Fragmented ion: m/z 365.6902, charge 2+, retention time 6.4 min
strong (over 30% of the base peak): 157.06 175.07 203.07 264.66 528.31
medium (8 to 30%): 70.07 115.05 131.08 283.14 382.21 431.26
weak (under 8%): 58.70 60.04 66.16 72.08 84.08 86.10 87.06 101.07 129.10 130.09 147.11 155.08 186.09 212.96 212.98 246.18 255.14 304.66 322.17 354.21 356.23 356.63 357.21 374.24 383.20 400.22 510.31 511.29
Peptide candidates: {"SDPGQVK": "99%"}
PTMs: none
Calculated monoisotopic mass: 729.3657 Da
Precursor mass error: +0.2 ppm
Bond coverage: 6 of 6
Species: Bos taurus
Annotation:
a1 60.04
imm P 70.07
imm V 72.08
imm K-NH3 84.08
imm Q 101.07
y1-H2O 129.10
y1-NH3 130.09
y1 147.11
PG internal 155.08
a2 175.07
GQ internal 186.09
b2 203.07
y2 246.18
y5^2 264.66
PGQ internal 283.14
y6^2 322.17
y3-H2O 356.23
y3-NH3 357.21
y3 374.24
PGQV internal 382.21
y4 431.26
y5-NH3 511.29
y5 528.31

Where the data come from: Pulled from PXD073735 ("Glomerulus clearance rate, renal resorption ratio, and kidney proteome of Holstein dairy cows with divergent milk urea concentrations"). Source species: Bos taurus. Digestion: trypsin. Instrument = Q Exactive HF.